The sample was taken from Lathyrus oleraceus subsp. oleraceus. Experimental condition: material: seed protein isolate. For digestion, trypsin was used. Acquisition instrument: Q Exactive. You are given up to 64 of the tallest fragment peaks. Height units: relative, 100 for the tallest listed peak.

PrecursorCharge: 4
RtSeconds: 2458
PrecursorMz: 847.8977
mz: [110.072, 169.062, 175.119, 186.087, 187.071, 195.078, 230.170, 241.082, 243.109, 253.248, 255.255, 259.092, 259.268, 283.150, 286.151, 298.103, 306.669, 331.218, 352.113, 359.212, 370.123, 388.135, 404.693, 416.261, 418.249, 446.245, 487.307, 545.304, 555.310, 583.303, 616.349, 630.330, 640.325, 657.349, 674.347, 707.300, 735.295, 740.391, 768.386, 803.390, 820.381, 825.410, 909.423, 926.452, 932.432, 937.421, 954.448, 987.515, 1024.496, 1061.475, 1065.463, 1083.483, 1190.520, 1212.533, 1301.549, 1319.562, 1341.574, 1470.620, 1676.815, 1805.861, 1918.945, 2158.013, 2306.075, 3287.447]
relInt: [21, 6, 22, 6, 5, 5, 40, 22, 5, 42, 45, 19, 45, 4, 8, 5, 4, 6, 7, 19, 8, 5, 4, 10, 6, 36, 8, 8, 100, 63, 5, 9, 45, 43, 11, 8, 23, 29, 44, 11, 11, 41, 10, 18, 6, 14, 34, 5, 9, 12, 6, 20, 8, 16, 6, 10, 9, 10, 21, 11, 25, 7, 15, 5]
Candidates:
1) (+229.16)-ESHGQGEEEEELEK(+229.16)EEEEEEEIQR - high
Modifications: a TMT 6/10/11-plex tag on the N-terminus and a TMT 6/10/11-plex tag on K14
Elemental formula: C133[13C]8H220N34[15N]2O60
Precursor error: +4.1 ppm
Matched intensity: 75%
Bond coverage: 22 of 23
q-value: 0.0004
Order not fixed by the main ion series: I22-Q23
Peak identities:
y(1)	175.12
y(3)	416.26
y(4)	545.30
y(5)	674.35
y(6)	803.39
y(7)	932.43
y(8)	1061.48
y(9)	1190.52
y(10)	1319.56
y(11)	1676.82
y(12)	1805.86
y(13)	1918.95
y(14) 2+	1024.50
y(16)	2306.08
b(1)	359.21
b(2)	446.25
b(3)	583.30
b(4)	640.33
b(5)	768.39
b(6)	825.41
b(7)	954.45
b(8)	1083.48
b(9)	1212.53
b(10)	1341.57
b(11)	1470.62
y(2)-NH3	286.15
y(10)-H2O	1301.55
b(3)-H2O 2+	283.15
b(6)-NH3 2+	404.69
b(7)-NH3	937.42
a(1)	331.22
a(2)	418.25
a(3)	555.31
a(5)	740.39
a(7)	926.45
int GE-H2O	169.06
int GQ	186.09
int GE	187.07
int EE-H2O	241.08
int GQG	243.11
int EE	259.09
int EEE-H2O	370.12
int EEE	388.14
int EK(+229.16)	487.31
int EK(+229.16)E	616.35
H immonium	110.07
cleaved tag	230.17